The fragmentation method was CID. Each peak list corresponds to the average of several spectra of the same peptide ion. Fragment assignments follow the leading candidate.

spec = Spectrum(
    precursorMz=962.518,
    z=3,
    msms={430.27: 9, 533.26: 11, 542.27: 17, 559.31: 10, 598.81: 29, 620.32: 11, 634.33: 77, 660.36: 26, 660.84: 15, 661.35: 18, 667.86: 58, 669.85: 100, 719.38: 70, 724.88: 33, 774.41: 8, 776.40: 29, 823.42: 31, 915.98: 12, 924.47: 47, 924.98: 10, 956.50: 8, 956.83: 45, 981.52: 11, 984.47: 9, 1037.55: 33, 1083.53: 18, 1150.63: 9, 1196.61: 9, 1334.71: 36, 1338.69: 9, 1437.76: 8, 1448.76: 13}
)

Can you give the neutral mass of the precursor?
It comes to 2884.532 Da, via (m/z − 1.00728) × 3.

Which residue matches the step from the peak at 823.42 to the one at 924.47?
Observed 101.05, residue mass 101.05, matched to threonine (T).

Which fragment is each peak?
669.85 b13++ | 634.33 b12++ | 719.38 b14++ | 667.86 y12++ | 924.47 y8+ | 956.83 precursor-NH3+++ | 1334.71 y12+ | 724.88 y13++ | 1037.55 y9+ | 823.42 y7+ | 598.81 b11++ | 776.40 b15++ | 660.36 y6+ | 1083.53 b10+ | 661.35 b13-H2O++ 13C | 542.27 b10++ | 660.84 b13-H2O++ | 1448.76 y13+ | 915.98 b18-H2O++ | 533.26 b10-H2O++ | 981.52 b19++ | 559.31 y5+ | 924.98 b18++ | 430.27 y4+ | 1150.63 y10+ | 1338.69 b13+ | 1196.61 b11+ | 984.47 b9+ | 956.50 precursor-H2O+++ | 1437.76 b14+ | 774.41 y14++

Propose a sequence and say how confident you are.
GVYLHDPTTVIAAVNPSLLTYTEGVVR
Probability correct: 0.99
Could also be: n/a

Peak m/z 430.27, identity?
m/z 430.27, ion y4+, the last 4 residues (GVVR), charge 1+.

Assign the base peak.
Ion: b13++. m/z: 669.85. Corresponds to the first 13 residues (GVYLHDPTTVIAA), charge 2+.

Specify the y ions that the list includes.
y4, y5, y6, y7, y8, y9, y10, y12, y13 and y14.